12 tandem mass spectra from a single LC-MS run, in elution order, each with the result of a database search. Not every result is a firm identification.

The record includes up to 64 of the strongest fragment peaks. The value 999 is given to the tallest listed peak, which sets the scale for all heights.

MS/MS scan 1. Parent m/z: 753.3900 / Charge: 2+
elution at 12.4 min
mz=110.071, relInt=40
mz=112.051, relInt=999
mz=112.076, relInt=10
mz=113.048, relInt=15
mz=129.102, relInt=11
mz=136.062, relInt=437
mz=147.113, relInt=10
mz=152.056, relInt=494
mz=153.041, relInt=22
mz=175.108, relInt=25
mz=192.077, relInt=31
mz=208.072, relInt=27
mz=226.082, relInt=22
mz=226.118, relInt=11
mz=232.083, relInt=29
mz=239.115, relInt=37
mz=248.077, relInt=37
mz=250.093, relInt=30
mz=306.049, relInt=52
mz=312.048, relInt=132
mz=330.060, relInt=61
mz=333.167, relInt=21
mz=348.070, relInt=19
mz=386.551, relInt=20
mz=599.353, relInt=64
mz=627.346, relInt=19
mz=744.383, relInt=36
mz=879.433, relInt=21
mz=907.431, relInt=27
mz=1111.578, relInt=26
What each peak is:
- H immonium, 110.071
- y1, 175.108
- b2, 239.115
- y6, 627.346
- p-H2O++, 744.383
- b8, 879.433
Matches:
- HTKPTQADPQGGIK[Formyl]: 20%
- HTK[Formyl]PTQADPQGGIK: 10%
- other: 70%
The site of the modification is ambiguous.

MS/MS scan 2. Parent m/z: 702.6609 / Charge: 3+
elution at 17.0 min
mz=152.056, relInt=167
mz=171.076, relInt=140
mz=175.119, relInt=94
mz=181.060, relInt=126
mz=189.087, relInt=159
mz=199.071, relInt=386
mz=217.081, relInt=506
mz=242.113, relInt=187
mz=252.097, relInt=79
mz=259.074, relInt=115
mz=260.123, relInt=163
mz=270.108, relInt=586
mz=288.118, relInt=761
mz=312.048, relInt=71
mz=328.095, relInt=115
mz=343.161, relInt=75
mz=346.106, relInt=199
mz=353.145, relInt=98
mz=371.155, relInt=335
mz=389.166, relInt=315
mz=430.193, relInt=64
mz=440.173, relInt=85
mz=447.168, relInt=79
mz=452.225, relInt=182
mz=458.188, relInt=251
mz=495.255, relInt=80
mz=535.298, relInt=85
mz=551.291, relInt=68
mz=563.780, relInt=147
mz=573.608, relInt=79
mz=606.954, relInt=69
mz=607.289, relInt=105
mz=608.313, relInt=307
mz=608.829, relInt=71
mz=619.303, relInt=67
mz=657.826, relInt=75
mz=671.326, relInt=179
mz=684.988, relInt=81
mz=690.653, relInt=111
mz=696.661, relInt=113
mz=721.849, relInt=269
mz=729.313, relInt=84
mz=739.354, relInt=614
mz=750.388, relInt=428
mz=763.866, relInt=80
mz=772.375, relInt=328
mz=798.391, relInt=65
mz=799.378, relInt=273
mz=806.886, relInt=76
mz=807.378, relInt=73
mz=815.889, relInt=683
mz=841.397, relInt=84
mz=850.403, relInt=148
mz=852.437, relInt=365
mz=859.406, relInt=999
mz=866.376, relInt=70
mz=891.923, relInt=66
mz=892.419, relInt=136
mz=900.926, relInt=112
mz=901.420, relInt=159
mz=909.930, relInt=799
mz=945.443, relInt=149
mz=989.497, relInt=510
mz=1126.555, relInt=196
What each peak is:
- y1, 175.119
- a2, 189.087
- b2-H2O, 199.071
- b2, 217.081
- a3, 260.123
- b3-H2O, 270.108
- b3, 288.118
- b4-H2O, 371.155
- b4, 389.166
- y3, 452.225
- b5-H2O, 458.188
- y8++, 495.255
- y4, 551.291
- y9++, 563.780
- y16+++, 606.954
- y16+++ isotope, 607.289
- y5, 608.313
- y10-NH3++, 619.303
- y11++, 671.326
- p-H2O+++, 696.661
- y12++, 721.849
- y6, 739.354
- y13-NH3++, 763.866
- y13++, 772.375
- y14-H2O++, 806.886
- y14-NH3++, 807.378
- y14++, 815.889
- y15-H2O++, 850.403
- y7, 852.437
- y15++, 859.406
- y16-H2O++, 900.926
- y16-NH3++, 901.420
- y16++, 909.930
- y17++, 945.443
- y8, 989.497
- y9, 1126.555
Matches:
- [Formyl]-STATSSTTSQHHIMGVYNR: 90%
Chemical formula: C86H136N28O32S | Mass error: +0.6 ppm | Explained intensity: 76% | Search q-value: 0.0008 | Protein match: Acetylornithine aminotransferase 2 (argD2, Q9A652)

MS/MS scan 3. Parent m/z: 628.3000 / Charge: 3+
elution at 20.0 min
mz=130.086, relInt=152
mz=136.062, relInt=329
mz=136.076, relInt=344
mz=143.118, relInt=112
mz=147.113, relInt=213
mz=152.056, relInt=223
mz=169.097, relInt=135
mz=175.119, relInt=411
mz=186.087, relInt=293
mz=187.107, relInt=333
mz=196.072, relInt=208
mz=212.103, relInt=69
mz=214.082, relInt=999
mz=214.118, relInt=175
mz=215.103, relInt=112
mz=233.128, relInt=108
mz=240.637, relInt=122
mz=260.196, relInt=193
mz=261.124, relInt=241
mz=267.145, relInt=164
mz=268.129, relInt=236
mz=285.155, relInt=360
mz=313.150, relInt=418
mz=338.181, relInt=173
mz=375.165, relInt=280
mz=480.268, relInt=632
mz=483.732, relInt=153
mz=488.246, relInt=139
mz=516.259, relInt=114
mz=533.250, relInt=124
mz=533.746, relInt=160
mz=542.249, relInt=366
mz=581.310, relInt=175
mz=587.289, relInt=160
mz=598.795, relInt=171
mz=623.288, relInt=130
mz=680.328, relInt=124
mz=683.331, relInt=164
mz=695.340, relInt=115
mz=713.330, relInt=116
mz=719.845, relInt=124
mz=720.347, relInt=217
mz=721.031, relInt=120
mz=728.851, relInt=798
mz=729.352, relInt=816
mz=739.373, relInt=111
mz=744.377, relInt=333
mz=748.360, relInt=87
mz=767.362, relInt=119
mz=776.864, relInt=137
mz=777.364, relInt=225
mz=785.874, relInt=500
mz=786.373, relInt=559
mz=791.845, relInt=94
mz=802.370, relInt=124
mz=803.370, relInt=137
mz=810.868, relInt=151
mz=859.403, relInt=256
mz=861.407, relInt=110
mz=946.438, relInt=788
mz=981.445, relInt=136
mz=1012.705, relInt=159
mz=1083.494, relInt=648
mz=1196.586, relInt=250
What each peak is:
- Y immonium, 136.076
- int(PA), 169.097
- y1, 175.119
- a2, 186.087
- b2-H2O, 196.072
- int(NP), 212.103
- b2, 214.082
- int(VN), 214.118
- int(PY-CO), 233.128
- y4++, 240.637
- int(PY), 261.124
- a3, 285.155
- b3, 313.150
- int(LHS), 338.181
- int(NPY), 375.165
- y4, 480.268
- y9-H2O++, 533.250
- y9-NH3++, 533.746
- y9++, 542.249
- y5, 581.310
- y10++, 598.795
- y11++, 680.328
- int(PYLHSD), 713.330
- y12-H2O++, 719.845
- y12-NH3++, 720.347
- y12++, 728.851
- y12++ isotope, 729.352
- y6, 744.377
- y13-H2O++, 776.864
- b14-H2O++, 777.364
- y13++, 785.874
- y13++ isotope, 786.373
- y7, 859.403
- y8, 946.438
- y9, 1083.494
- y10, 1196.586
Matches:
- [Formyl]-NAVNPYLHSDYTPAHR: 80%
- other: 20%

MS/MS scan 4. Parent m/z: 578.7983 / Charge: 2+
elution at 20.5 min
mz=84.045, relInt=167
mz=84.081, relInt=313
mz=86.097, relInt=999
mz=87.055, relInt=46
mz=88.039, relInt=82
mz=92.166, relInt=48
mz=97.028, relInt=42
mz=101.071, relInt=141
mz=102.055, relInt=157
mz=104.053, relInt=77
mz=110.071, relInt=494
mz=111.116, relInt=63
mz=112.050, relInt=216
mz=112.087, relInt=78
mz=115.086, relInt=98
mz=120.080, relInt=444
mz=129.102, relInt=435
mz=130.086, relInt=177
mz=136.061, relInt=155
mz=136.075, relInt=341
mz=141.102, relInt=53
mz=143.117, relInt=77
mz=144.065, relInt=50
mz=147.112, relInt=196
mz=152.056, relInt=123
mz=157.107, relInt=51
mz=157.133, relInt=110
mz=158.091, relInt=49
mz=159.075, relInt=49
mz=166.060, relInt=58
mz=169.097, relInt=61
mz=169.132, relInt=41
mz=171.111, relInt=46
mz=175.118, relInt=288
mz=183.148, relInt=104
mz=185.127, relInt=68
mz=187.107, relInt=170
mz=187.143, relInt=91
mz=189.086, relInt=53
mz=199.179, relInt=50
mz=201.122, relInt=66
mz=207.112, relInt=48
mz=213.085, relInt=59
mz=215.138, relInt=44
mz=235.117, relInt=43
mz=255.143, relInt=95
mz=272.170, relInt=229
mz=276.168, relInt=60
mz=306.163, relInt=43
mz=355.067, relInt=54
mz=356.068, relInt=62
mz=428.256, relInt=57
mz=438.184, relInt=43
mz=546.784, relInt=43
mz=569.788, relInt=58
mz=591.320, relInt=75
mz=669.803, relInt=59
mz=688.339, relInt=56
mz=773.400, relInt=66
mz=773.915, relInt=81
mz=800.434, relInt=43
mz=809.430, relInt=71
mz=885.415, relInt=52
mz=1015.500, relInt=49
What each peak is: none
Matches: unknown

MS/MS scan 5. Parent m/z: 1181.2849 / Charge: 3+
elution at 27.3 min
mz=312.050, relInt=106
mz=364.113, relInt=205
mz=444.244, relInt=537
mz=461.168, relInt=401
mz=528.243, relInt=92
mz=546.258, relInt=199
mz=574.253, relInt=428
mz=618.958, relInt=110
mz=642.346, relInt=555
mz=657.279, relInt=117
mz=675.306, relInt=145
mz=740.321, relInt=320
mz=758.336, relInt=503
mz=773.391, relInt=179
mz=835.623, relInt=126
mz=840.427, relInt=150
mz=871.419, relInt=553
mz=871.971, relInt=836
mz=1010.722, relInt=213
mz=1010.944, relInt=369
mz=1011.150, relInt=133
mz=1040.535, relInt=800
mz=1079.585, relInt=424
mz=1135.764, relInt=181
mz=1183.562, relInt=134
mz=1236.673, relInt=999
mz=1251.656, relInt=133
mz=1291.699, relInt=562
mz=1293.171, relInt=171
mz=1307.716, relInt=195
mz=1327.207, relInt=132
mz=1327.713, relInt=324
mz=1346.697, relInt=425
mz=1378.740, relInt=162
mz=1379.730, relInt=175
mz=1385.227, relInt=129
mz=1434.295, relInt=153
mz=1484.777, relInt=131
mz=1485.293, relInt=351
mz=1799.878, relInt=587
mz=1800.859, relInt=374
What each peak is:
- b3, 364.113
- y4, 444.244
- b4, 461.168
- a5, 546.258
- b5, 574.253
- y6, 642.346
- b6-H2O, 657.279
- b6, 675.306
- b7-H2O, 758.336
- y7, 773.391
- b8-H2O, 871.419
- y18++, 871.971
- y10, 1040.535
- y12, 1236.673
- b24++, 1251.656
- y25++, 1291.699
- y13, 1307.716
- y26++, 1327.207
- y26++ isotope, 1327.713
- y14, 1378.740
- b27++, 1385.227
- y28++, 1434.295
- y29++, 1484.777
- b16, 1799.878
Matches:
- [Formyl]-YDGPITTLAPEAEREKPPAVAAPVPAVMPTPAEK: 40%
- other: 60%

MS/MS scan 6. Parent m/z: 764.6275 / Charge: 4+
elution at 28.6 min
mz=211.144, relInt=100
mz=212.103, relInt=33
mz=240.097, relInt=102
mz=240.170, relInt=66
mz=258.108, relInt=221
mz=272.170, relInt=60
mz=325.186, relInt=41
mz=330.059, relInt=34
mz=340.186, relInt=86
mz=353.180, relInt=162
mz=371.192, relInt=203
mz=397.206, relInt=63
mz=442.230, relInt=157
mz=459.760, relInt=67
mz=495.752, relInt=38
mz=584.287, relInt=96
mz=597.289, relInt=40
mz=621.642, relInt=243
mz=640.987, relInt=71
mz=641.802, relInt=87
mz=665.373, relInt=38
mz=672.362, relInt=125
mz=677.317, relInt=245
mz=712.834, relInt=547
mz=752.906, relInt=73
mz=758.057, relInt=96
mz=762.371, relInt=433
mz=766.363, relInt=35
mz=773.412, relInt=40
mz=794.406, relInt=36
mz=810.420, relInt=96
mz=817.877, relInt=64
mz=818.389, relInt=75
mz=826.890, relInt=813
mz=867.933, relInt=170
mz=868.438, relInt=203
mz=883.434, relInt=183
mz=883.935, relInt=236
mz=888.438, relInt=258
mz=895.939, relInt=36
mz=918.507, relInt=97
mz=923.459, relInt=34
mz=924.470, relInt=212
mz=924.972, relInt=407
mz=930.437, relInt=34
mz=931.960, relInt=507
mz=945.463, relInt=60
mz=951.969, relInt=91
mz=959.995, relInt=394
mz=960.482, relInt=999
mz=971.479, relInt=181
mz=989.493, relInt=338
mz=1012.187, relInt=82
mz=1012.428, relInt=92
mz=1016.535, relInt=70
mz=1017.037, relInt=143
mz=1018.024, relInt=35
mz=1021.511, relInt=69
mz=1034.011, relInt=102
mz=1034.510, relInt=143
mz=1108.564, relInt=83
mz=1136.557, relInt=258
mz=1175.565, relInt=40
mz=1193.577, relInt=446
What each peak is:
- int(PI), 211.144
- int(AAD), 258.108
- b5++, 272.170
- int(PIE), 340.186
- int(EVAA), 371.192
- int(GPIE), 397.206
- y9++, 584.287
- b11++, 597.289
- y16+++, 621.642
- y10++, 641.802
- b6, 672.362
- y11++, 677.317
- y12++, 712.834
- y13++, 762.371
- b7, 773.412
- y14-H2O++, 817.877
- y14-NH3++, 818.389
- y14++, 826.890
- y15++, 883.434
- y15++ isotope, 883.935
- b8, 888.438
- y16-NH3++, 923.459
- y16++, 931.960
- y17-NH3++, 951.969
- y17++, 960.482
- b9-H2O, 971.479
- b9, 989.493
- y18++, 1034.011
- y18++ isotope, 1034.510
- a10, 1108.564
- b10, 1136.557
- b11-H2O, 1175.565
- b11, 1193.577
Matches:
- TATRIETDTFGPIEVAADRYW[Dioxidation]GAQAQR: 75%
- other: 25%

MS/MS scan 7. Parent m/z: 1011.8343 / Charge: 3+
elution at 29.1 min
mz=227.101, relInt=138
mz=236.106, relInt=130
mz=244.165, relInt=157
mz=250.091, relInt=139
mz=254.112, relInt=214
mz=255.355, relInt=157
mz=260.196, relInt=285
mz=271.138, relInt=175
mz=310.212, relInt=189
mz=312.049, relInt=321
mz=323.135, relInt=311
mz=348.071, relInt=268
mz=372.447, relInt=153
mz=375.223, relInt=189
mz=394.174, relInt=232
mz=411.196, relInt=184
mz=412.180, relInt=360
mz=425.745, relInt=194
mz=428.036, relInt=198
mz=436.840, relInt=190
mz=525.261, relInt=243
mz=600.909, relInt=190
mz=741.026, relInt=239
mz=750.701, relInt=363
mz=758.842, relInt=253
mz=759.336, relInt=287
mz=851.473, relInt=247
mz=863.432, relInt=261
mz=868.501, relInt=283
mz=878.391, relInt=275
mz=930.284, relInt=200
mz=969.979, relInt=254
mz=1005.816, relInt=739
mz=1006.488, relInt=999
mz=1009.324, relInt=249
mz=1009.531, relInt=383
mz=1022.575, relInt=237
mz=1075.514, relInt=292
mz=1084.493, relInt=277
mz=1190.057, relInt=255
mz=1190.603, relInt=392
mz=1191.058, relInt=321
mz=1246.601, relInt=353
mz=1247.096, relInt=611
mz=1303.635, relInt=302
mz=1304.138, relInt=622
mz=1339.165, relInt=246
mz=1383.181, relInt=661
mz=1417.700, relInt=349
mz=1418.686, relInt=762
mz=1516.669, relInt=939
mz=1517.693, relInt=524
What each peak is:
- b3-NH3, 254.112
- y2, 260.196
- b3, 271.138
- y3, 375.223
- b5-H2O, 411.196
- b5-NH3, 412.180
- b9-H2O++, 425.745
- b6-NH3, 525.261
- y11++, 758.842
- b9-NH3, 851.473
- b9, 868.501
- p-H2O+++, 1005.816
- b11, 1022.575
- y20++, 1190.057
- y21++, 1246.601
- y21++ isotope, 1247.096
- y25++, 1417.700
- y11, 1516.669
Matches:
- QAASAILGRPGPAPETPWFW[Dioxidation]SDQYDLK: 20%
- QAASAILGRPGPAPETPW[Dioxidation]FWSDQYDLK: 15%
- other: 65%
The site of the modification is ambiguous.

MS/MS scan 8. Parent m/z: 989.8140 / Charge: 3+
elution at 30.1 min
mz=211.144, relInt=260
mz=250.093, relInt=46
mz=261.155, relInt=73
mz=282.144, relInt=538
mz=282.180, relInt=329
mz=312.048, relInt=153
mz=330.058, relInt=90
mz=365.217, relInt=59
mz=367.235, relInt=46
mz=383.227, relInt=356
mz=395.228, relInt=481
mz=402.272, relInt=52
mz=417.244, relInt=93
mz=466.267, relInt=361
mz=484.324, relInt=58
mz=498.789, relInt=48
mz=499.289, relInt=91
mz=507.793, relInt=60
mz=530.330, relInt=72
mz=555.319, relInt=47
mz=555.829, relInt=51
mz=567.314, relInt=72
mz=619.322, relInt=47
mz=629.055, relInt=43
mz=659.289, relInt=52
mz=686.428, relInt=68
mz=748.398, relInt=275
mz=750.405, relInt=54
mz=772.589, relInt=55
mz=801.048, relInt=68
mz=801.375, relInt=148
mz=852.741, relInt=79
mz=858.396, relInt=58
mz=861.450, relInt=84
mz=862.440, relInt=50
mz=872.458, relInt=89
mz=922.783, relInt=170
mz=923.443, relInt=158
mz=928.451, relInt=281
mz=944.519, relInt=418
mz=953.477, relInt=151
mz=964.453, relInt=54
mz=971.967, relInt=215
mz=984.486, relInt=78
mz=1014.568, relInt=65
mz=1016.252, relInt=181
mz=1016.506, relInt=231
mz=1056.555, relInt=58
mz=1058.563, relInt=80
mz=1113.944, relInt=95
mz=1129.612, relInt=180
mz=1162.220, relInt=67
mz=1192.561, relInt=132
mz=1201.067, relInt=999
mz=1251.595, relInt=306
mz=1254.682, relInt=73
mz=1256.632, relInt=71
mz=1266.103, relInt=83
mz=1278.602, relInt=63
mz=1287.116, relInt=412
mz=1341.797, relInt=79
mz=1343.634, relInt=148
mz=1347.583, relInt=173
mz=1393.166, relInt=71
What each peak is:
- int(PI), 211.144
- y2, 261.155
- b3, 282.144
- int(PIA), 282.180
- a4, 367.235
- int(PIAT), 383.227
- b4, 395.228
- y4, 417.244
- b5, 466.267
- b6, 567.314
- y6, 619.322
- y8, 861.450
- y26+++, 928.451
- y18++, 971.967
- y22-NH3++, 1192.561
- y22++, 1201.067
- y23++, 1251.595
- y24-NH3++, 1278.602
- y24++, 1287.116
- y25++, 1343.634
Matches:
- [Formyl]-GVPIATPVFDGARMDDIEGHLEMAGVNK: 40%
- other: 60%

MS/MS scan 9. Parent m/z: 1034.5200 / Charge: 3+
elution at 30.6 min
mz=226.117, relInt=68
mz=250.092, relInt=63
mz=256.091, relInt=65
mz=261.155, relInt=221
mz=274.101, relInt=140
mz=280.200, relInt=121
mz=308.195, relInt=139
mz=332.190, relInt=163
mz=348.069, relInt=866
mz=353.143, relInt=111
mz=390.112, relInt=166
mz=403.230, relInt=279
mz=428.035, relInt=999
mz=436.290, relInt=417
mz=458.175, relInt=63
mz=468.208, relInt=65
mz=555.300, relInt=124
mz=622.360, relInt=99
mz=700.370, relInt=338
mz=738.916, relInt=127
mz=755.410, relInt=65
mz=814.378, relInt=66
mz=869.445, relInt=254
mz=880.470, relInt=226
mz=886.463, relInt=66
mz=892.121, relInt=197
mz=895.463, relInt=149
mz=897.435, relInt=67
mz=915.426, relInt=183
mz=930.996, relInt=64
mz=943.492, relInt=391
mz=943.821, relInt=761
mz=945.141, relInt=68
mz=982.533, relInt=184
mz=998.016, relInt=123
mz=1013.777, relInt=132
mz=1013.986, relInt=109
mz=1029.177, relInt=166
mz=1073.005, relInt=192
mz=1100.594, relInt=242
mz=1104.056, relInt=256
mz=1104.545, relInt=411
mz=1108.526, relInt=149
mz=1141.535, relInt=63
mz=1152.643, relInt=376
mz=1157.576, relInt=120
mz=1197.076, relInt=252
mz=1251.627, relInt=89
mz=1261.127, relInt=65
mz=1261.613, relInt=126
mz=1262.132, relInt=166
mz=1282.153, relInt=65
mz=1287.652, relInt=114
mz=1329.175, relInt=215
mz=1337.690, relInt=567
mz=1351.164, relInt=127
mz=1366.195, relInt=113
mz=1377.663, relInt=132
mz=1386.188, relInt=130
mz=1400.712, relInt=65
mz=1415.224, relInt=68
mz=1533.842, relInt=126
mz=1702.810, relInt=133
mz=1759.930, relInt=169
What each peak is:
- b3-H2O, 256.091
- y2, 261.155
- b3, 274.101
- int(PPI), 308.195
- y3, 332.190
- b4-H2O, 353.143
- y4, 403.230
- int(PPIK), 436.290
- b5, 468.208
- y12++, 700.370
- b8, 895.463
- b19++, 1108.526
- y20++, 1197.076
- y21++, 1261.127
- y23++, 1366.195
- b15, 1702.810
Matches:
- [Formyl]-SASPPIKWPDFYGIDMPEREQLLAANK: 35%
- other: 65%

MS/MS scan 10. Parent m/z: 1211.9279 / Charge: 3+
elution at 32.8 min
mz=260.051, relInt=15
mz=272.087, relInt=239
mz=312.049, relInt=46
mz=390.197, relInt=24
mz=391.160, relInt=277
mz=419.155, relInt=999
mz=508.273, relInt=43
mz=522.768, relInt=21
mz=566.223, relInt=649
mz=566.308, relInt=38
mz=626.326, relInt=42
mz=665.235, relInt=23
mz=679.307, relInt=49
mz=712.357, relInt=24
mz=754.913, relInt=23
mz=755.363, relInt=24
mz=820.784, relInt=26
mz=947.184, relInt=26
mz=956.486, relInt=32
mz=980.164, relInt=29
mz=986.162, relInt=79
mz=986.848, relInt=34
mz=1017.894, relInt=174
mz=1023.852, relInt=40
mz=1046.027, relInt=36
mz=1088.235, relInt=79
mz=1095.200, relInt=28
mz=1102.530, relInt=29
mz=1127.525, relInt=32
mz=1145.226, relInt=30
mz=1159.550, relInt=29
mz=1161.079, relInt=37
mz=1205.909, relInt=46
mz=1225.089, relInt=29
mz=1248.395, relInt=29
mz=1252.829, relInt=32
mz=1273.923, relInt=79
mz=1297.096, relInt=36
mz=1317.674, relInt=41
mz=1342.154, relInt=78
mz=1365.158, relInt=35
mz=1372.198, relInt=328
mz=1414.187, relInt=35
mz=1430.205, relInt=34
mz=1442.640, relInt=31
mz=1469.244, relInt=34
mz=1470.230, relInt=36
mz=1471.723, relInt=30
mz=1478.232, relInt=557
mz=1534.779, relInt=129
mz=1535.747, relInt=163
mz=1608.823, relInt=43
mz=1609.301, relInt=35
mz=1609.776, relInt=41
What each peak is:
- b3, 272.087
- y4, 390.197
- a4, 391.160
- b4, 419.155
- int(PDPVV), 508.273
- b5, 566.223
- y6, 626.326
- b6, 679.307
- y7, 755.363
- p-H2O+++, 1205.909
- y25++, 1372.198
- y27++, 1478.232
- y28++, 1534.779
Matches:
- [Formyl]-GADFFLPDPVVQTEWRLPGGNPEQSIEHVDAGK: 40%
- other: 60%

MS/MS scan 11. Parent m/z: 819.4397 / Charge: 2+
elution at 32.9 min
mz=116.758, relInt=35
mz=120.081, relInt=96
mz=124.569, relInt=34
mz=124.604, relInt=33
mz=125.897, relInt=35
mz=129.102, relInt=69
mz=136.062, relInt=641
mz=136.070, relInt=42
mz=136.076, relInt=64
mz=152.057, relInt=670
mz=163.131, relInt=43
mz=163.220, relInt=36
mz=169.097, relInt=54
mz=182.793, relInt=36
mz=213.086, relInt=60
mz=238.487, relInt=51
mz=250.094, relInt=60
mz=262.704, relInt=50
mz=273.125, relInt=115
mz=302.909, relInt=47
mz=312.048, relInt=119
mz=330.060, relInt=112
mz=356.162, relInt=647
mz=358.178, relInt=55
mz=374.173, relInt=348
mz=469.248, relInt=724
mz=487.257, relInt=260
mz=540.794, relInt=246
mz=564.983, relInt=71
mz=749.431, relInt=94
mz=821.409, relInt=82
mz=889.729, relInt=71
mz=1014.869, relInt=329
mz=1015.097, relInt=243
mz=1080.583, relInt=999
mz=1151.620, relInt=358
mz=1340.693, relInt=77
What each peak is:
- F immonium, 120.081
- y1-H2O, 129.102
- Y immonium, 136.076
- int(AP), 169.097
- b2, 273.125
- b3-H2O, 356.162
- b3, 374.173
- b4-H2O, 469.248
- b4, 487.257
- y9++, 540.794
- y6, 749.431
- y9, 1080.583
- y10, 1151.620
Matches:
- [Formyl]-MLTLAPAYAVFREK: 35%
- other: 65%

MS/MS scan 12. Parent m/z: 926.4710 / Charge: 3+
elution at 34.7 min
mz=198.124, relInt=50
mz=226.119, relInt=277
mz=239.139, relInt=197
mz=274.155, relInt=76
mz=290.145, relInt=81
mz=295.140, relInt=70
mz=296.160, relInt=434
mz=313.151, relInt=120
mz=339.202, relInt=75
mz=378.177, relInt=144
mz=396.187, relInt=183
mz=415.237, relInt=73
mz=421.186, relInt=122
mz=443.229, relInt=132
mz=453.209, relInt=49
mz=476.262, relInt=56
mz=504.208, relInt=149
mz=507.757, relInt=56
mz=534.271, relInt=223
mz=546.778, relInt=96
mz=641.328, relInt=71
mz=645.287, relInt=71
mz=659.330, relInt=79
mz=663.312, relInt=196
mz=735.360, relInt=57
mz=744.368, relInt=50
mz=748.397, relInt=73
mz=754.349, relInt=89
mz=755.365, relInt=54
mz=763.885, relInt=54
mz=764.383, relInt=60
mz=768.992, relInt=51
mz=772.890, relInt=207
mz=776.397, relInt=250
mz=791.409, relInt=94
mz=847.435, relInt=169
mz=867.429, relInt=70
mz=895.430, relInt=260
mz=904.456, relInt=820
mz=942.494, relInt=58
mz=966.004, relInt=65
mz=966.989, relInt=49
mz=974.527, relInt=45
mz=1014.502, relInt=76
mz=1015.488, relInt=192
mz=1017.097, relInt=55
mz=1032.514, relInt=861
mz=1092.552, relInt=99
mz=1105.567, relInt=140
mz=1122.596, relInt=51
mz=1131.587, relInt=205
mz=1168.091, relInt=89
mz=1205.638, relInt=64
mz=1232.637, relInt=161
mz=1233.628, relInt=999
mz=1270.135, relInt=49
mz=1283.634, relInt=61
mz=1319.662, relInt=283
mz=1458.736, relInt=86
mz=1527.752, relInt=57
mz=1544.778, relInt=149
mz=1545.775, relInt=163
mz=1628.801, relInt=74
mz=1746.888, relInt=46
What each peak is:
- int(QP-CO), 198.124
- int(QP), 226.119
- b2, 239.139
- y2, 290.145
- int(PQS-H2O), 295.140
- b3, 296.160
- int(PQS), 313.151
- int(PLQ), 339.202
- a4, 415.237
- y3, 421.186
- b4, 443.229
- int(SDIH), 453.209
- int(HPLQ), 476.262
- int(PGFSD), 504.208
- y9-H2O++, 507.757
- y4, 534.271
- int(PQSTVQ), 641.328
- b6, 645.287
- y5, 663.312
- y14-H2O++, 763.885
- b14-H2O++, 764.383
- y14++, 772.890
- y6, 776.397
- y7, 847.435
- b8, 895.430
- y8, 904.456
- y9-H2O, 1014.502
- y9-NH3, 1015.488
- y9, 1032.514
- b10, 1105.567
- y10, 1131.587
- y21++, 1168.091
- a11, 1205.638
- y11, 1232.637
- b11, 1233.628
- y23++, 1270.135
- y12, 1319.662
- b13, 1458.736
- b14-H2O, 1527.752
- y14, 1544.778
- b14, 1545.775
- b15-H2O, 1628.801
Matches:
- [Formyl]-LPGFSDIHPLQPQSTVQGALELMDR: 85%
- other: 15%
Chemical formula: C122H193N33O39S | Mass error: +2.1 ppm | Explained intensity: 83% | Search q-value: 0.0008 | Protein match: Probable glycine dehydrogenase (decarboxylating) subunit 2 (gcvPB, Q9A354)

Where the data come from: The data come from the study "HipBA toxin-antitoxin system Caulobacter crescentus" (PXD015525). The biological material was derived from Caulobacter vibrioides NA1000. Recorded for this sample: strain: NA1000; material: cells; genotype: wild type; time: exponential phase; medium: PYE; extract: SCX fraction, IMAC phosphopeptide enrichment. The digesting enzyme was trypsin. MS2 spectra: HCD, acquired on Q Exactive.